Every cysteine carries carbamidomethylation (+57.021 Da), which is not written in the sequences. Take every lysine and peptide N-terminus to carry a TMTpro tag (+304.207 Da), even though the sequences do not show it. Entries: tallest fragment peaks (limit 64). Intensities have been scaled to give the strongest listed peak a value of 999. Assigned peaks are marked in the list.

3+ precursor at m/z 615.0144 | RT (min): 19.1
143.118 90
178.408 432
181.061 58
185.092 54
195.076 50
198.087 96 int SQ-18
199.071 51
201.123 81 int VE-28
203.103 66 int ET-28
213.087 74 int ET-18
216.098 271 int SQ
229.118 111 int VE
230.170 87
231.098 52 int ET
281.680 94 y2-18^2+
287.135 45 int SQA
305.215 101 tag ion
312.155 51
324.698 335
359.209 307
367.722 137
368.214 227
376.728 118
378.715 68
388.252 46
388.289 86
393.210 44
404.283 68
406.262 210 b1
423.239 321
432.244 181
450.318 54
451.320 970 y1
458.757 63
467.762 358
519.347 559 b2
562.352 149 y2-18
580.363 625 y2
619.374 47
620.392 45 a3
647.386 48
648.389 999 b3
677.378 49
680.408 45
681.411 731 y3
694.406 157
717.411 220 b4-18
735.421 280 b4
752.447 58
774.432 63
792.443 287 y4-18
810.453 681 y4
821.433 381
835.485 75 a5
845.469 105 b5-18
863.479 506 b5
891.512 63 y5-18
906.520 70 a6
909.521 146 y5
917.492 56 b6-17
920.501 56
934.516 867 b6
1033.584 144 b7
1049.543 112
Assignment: TLESQAVETEK - near certain
Mods: only the fixed ones
Precursor error: -1.0 ppm
Intensity explained: 67%
Cleavages seen: 10 of 10
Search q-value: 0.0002
Source protein: Notchless protein homolog 1 (NLE1, Q9NVX2)
Protein positions: 76-86
Protein's organism: Homo sapiens

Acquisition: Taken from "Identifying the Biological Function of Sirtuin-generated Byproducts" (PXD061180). The sample is from Homo sapiens. Peptides were generated by digestion with trypsin. Instrument and fragmentation method: Orbitrap Fusion Lumos, HCD.